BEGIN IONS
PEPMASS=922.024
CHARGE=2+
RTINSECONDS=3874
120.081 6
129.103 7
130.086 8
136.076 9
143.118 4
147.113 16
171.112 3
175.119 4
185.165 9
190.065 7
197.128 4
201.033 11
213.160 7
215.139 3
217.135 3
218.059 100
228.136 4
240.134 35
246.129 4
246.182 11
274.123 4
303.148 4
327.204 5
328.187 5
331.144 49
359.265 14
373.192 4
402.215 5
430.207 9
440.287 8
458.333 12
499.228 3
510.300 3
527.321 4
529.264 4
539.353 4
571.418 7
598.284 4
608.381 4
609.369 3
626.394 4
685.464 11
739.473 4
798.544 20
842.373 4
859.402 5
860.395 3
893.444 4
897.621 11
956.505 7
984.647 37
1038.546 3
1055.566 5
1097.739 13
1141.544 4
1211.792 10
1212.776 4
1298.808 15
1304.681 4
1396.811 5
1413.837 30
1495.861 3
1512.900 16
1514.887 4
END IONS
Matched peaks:
147.113: y1 +K
246.182: y2 +V
359.265: y3 +I
458.333: y4 +V
571.418: y5 +L
685.464: y6 +N
798.544: y7 +L
897.621: y8 +V
984.647: y9 +S
1097.739: y10 +L
1298.808: y12 +SN
1413.837: y13 +D
1512.900: y14 +V
218.059: b2 +GC[Carbamidomethyl]
331.144: b3 +I
430.207: b4 +V
859.402: b8
129.103: y1-H2O
130.086: y1-NH3
1396.811: y13-NH3
1495.861: y14-NH3
842.373: b8-NH3
1141.544: b11-NH3
190.065: a2
303.148: a3
402.215: a4
185.165: int IV-CO
213.160: int IV
228.136: int NL
246.129: int C[Carbamidomethyl]I-CO
274.123: int C[Carbamidomethyl]I
327.204: int VLN
328.187: int IVD
373.192: int C[Carbamidomethyl]IV
440.287: int VLNL
Sequences that fit: {"GC[Carbamidomethyl]IVDSNLSVLNLVIVK": "99%"}
Elemental formula: C81H143N21O25S; Calculated monoisotopic mass: 1842.0285 Da; Bonds covered: 14 of 16; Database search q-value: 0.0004; Measured neutral mass: 1842.033 Da; Order not shown by the fragments: G1-C2, S6-N7

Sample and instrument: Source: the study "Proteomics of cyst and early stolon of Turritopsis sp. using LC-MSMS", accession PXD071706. Cysts and early stolons lysed, reduced/alkylated, proteolytically digested and cleaned up; label-free LC-MS/MS on an Orbitrap instrument; data processed in Proteome Discoverer. Recorded for this sample: organism: Turritopsis sp; material: early stolon; treatment: mechanical injury. Proteins were subjected to digestion with trypsin. Note that the data were acquired on LTQ Orbitrap with HCD fragmentation.